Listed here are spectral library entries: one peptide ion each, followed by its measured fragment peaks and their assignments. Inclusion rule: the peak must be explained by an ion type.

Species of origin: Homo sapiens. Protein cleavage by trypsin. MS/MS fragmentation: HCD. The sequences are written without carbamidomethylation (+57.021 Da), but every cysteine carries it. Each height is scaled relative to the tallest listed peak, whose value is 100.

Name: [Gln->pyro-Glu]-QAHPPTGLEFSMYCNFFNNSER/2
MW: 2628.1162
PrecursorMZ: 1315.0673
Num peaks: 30
292.1401 4 a3+
320.1351 18 b3+
417.1883 3 b4+
595.3091 4 internal PPTGLE
615.2880 4 b6+
619.2795 4 y5+
766.3474 5 y6+
785.3949 5 b8+
913.4159 3 y7+
914.4361 8 b9+
1027.4603 3 y8+
1061.5049 4 b10+
1106.9768 3 y18++
1146.4949 3 y19-H2O++
1146.9928 8 y19-NH3++
1155.5017 100 y19++
1187.4897 5 y9+
1224.0321 5 y20++
1306.0576 6 prec-H2O++
1306.5562 17 prec-NH3++
1350.5515 6 y10+
1442.6383 3 b13+
1481.5864 3 y11+
1568.6278 7 y12+
1715.6932 7 y13+
1716.7000 8 b15+
1844.7371 5 y14+
2014.8389 4 y16+
2212.9519 6 y18+
2309.9990 5 y19+
Match probability: 99%

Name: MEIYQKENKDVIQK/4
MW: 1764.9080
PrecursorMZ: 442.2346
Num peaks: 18
129.1024 86 y1-H2O+
130.0867 11 y1-NH3+
136.0758 100 immonium Y
147.1132 23 y1+
215.1389 64 internal EI-CO
233.0952 70 a2+
243.1340 16 internal EI
257.1596 17 y2-H2O+
258.1451 27 y2-NH3+
261.0902 52 b2+
275.1736 16 y2+
292.1289 25 internal YQ
374.1743 16 b3+
388.2555 18 y3+
487.3250 26 y4+
602.3495 45 y5+
696.8818 54 y11++
697.3801 80 y11++ isotope
Match probability: 99%